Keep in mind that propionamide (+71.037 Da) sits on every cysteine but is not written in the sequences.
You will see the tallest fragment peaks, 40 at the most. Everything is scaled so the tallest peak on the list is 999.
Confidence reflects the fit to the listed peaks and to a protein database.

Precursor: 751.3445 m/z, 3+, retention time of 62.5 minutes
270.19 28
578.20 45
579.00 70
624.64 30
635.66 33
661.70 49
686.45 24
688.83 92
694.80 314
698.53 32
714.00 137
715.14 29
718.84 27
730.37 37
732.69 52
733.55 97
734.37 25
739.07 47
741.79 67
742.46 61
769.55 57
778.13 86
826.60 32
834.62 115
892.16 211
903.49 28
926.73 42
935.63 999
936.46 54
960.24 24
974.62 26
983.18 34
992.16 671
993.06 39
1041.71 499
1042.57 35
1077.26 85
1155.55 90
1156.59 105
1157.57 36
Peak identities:
mz,ion
714.00,y12++
778.13,y13++
834.62,y14++
892.16,y15++
935.63,y16++
992.16,y17++
1041.71,y18++
694.80,y18+++
1077.26,y19++
270.19,b3
698.53,b7
826.60,b8
688.83,y18-H2O+++
Assignment: VAVLSDIQGM[Oxidation]EDHLGDM[Oxidation]DFK (high, 90%)
Formula: C95H150N24O35S2
Calculated mass: 2251.0137 Da
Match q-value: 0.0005
Protein: Polyribonucleotide nucleotidyltransferase (pnp, Q18BI4)
Position in protein: 477-496

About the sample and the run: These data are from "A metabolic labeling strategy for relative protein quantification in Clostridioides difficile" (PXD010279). In terms of species, the sample is from Clostridioides difficile 630. Cytosolic protein from sonicated cells, 14N sample mixed 1:1 with 15N heavy standard, SDS-PAGE with 10 gel slices, in-gel trypsin digestion, iRT peptides; nanoLC C18 80 min gradient, LTQ Orbitrap Velos Pro, top-20 DDA. Experimental condition: strain: 630Δerm; material: cells; extract: cytosolic protein fraction; medium: brain heart infusion (BHI) complex medium; time: late exponential phase; internal standard: 15N-labelled cells grown on 15N-CDCM. Proteolysis was carried out with trypsin. MS/MS on LTQ Orbitrap Velos, fragmentation by CID. Fragment m/z values are accurate only to about 0.5.